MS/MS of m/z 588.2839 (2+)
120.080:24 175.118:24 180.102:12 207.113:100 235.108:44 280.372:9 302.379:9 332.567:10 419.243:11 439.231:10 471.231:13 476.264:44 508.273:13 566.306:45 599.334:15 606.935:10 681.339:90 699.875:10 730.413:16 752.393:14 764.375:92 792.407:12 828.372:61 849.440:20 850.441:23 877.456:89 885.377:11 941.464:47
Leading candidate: SFLM(ox)DFMLR
Probability correct: 99%
Chemical formula: C53H82N12O14S2
Explained intensity: 74%
Backbone bonds with an ion: 6 of 8
Neutral mass: 1174.553 Da
Residues whose order the peaks leave open: S1-F2, M7-L8
Annotation: 175.118 = y1, 419.243 = y3, 566.306 = y4, 681.339 = y5, 828.372 = y6, 941.464 = y7, 471.231 = y7++, 235.108 = b2, 764.375 = y6-CH4SO, 877.456 = y7-CH4SO, 439.231 = y7-CH4SO++, 207.113 = a2, 120.080 = immonium F

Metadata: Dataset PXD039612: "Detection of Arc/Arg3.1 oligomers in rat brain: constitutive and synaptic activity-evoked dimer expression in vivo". organism=Rattus norvegicus. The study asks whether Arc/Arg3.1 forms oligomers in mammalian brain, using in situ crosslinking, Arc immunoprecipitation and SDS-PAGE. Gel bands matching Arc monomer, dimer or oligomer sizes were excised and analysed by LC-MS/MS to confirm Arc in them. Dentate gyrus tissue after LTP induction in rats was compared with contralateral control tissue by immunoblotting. For digestion, trypsin was used. Run on Orbitrap Exploris 480, fragmented with HCD.